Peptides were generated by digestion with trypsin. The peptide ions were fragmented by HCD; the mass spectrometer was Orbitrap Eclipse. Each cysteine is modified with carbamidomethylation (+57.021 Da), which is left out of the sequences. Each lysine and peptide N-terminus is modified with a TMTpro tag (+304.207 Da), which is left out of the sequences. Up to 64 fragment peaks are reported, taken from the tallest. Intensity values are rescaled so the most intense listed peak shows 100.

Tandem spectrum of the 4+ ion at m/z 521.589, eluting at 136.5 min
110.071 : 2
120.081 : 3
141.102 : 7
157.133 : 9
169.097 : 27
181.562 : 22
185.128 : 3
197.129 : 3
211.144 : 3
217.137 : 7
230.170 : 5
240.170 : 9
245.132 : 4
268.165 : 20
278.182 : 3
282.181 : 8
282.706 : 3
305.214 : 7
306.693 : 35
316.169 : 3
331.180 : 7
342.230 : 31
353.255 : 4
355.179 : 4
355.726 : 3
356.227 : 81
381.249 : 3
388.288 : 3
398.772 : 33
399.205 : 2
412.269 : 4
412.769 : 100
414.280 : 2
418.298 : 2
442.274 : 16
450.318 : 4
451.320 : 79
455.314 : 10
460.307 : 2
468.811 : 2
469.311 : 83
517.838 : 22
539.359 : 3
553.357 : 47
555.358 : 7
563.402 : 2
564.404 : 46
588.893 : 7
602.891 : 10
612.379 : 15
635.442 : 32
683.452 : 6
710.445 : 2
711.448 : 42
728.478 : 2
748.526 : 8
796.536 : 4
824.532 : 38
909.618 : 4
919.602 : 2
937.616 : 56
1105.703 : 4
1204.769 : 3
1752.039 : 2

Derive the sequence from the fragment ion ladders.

A neutral mass of 2082.327 Da follows from the precursor at m/z 521.589 with charge 4+.

y series, reading in from the C-terminus, initial value water plus a proton (19.018):
y1 451.320: +432.302 = K(+304.21)
y2 564.404: +113.084 = L/I
y3 635.442: +71.038 = A
y4 748.526: +113.084 = L/I
Beyond the last y ion, up to the whole peptide (MH+): 1334.81 = an unread stretch

b-ion ladder, read starting at the N-terminus, from a single proton (1.007):
b1 442.274: +441.267 = H with the terminal +304.21
b2 555.358: +113.084 = L/I
b3 612.379: +57.021 = G
b4 711.448: +99.069 = V
b5 824.532: +113.084 = L/I
b6 937.616: +113.084 = L/I
b8 1105.703: +168.087 = possibly A + P
b9 1204.769: +99.066 = V

The complement of y 748.526 lies 131.05 from b 1204.769: M

These steps get as far as HLGVLL(168.087 Da)VMLALK, leaving the gaps open. L stands for leucine or isoleucine, which have the same mass.

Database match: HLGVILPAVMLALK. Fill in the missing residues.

168.087: PA, 168.090 by calculation
The peptide's calculated mass is 2082.325 Da.

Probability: 99%
Labelled peaks:
- 451.320: y1
- 564.404: y2
- 282.706: y2 2+
- 635.442: y3
- 748.526: y4
- 442.274: b1
- 555.358: b2
- 278.182: b2 2+
- 612.379: b3
- 306.693: b3 2+
- 711.448: b4
- 356.227: b4 2+
- 824.532: b5
- 412.769: b5 2+
- 937.616: b6
- 469.311: b6 2+
- 517.838: b7 2+
- 1105.703: b8
- 553.357: b8 2+
- 1204.769: b9
- 602.891: b9 2+
- 919.602: b6-H2O
- 460.307: b6-H2O 2+
- 414.280: a1
- 683.452: a4
- 796.536: a5
- 909.618: a6
- 141.102: internal-PA-CO
- 157.133: internal-LA-CO
- 169.097: internal-PA
- 185.128: internal-LA
- 211.144: internal-LP
- 217.137: internal-ML-CO
- 245.132: internal-ML
- 268.165: internal-PAV
- 282.181: internal-LPA
- 316.169: internal-MLA
- 381.249: internal-LPAV
- 399.205: internal-PAVM
- 110.071: imm(H)
- 305.214: intact tag